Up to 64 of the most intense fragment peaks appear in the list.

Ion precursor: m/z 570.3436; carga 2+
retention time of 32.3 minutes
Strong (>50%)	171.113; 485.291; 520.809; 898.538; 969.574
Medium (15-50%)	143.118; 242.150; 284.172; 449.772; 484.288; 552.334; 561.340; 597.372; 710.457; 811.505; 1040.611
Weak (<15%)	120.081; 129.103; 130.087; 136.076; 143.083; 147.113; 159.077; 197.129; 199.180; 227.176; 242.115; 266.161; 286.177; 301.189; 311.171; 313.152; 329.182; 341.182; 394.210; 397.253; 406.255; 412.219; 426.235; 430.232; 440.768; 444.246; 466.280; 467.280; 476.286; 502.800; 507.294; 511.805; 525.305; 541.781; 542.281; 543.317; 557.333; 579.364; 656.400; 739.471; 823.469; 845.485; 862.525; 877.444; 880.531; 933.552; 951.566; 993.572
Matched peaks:
147.113 → y1 +K
284.172 → y2 +H
397.253 → y3 +L
484.288 → y4 +S
597.372 → y5 +L
710.457 → y6 +L
811.505 → y7 +T
406.255 → y7²⁺
898.538 → y8 +S
449.772 → y8²⁺
969.574 → y9 +A
485.291 → y9²⁺
1040.611 → y10 +A
520.809 → y10²⁺
171.113 → b2 +VA
242.150 → b3 +A
329.182 → b4 +S
430.232 → b5 +T
543.317 → b6 +L
656.400 → b7 +L
993.572 → b10 +SLH
129.103 → y1-H2O
130.087 → y1-NH3
266.161 → y2-H2O
466.280 → y4-H2O
579.364 → y5-H2O
880.531 → y8-H2O
440.768 → y8-H2O²⁺
951.566 → y9-H2O
476.286 → y9-H2O²⁺
511.805 → y10-H2O²⁺
311.171 → b4-H2O
412.219 → b5-H2O
525.305 → b6-H2O
143.118 → a2
301.189 → a4
561.340 → precursor-H2O²⁺
143.083 → AA internal
159.077 → AS internal
199.180 → LL-CO internal
227.176 → LL internal
Rank 1: VAASTLLSLHK (almost certain)
Mods: none; Elemental formula: C51H90N14O15; Theoretical neutral mass: 1138.6710 Da; Mass error: +1.4 ppm; Matched intensity: 90%; Backbone bonds with an ion: 10 of 10; Stretches of unproven order: none

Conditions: The fragments were produced by HCD. Material: synthetic peptides.